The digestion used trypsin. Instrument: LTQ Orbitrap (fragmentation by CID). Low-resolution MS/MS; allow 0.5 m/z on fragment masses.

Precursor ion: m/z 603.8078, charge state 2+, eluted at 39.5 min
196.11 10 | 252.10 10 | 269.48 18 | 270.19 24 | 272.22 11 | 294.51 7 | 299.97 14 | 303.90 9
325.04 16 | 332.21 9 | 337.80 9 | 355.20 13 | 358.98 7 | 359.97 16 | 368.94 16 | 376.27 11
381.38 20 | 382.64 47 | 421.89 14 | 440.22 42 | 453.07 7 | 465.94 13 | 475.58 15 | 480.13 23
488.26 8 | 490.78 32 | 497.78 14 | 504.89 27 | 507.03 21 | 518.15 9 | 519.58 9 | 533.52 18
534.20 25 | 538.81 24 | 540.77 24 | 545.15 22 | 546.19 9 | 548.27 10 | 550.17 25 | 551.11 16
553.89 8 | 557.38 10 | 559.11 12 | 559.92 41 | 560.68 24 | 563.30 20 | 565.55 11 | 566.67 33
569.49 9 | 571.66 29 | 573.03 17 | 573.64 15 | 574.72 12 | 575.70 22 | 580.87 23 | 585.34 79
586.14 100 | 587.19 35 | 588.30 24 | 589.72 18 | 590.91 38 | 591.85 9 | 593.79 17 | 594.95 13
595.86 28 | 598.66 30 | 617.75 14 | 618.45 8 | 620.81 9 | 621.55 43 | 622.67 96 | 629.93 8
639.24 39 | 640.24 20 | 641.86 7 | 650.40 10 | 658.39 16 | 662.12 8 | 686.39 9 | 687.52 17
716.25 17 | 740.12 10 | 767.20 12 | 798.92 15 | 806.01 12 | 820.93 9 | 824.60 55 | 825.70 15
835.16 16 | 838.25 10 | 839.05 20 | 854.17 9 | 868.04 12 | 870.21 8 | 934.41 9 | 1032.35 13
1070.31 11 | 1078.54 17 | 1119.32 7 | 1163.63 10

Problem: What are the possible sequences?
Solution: DPGIGQTTVYR
Confidence: 0.99

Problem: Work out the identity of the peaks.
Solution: 639.24 -> y5 | 824.60 -> y7 | 270.19 -> b3 | 440.22 -> b5 | 252.10 -> b3-18 | 355.20 -> a4 | 640.24 -> y5 isotope | 825.70 -> y7 isotope

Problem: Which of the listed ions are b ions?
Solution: b3 and b5.

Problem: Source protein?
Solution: Ferric uptake regulation protein (Defa_19330, A0ABQ0E9K6), residues 55 to 65.